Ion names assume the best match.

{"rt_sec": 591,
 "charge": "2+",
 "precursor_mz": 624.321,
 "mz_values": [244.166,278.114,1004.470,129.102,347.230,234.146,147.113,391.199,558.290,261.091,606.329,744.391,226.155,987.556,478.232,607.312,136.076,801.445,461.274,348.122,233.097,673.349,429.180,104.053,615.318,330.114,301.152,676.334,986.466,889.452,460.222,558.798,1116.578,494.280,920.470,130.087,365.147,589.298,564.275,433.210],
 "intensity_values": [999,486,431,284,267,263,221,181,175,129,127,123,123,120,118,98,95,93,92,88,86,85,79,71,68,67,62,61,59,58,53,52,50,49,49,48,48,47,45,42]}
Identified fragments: immonium M at 104.053; y1-H2O at 129.102; y1-NH3 at 130.087; y1 at 147.113; y2-H2O at 226.155; a2 at 233.097; y2 at 244.166; b2 at 261.091; b3-H2O at 330.114; b3 at 348.122; b4-H2O at 429.180; y9++ at 494.280; y10++ at 558.798; prec-H2O++ at 615.318; y6 at 673.349; b6 at 676.334; y7 at 801.445; b8 at 889.452; b9-H2O at 986.466; y9 at 987.556; b9 at 1004.470; y10 at 1116.578
ID: MESVKTNVDPK
Probability: 0.99
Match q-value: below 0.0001
Protein's organism: Methanococcus maripaludis
Precursor neutral mass: 1246.627 Da
Residues whose order the peaks leave open: N7-V8

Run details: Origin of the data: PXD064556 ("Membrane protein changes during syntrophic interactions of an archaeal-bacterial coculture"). Organisms in this study: Nitratidesulfovibrio vulgaris str. Hildenborough and Methanococcus maripaludis S2. Recorded for this sample: treatment: monoculture; material: whole cells; medium: CCMA medium, anaerobic, 37 °C; time: stationary phase. Digestion was done with trypsin. Fragmentation by HCD; spectra measured on Orbitrap Exploris 480.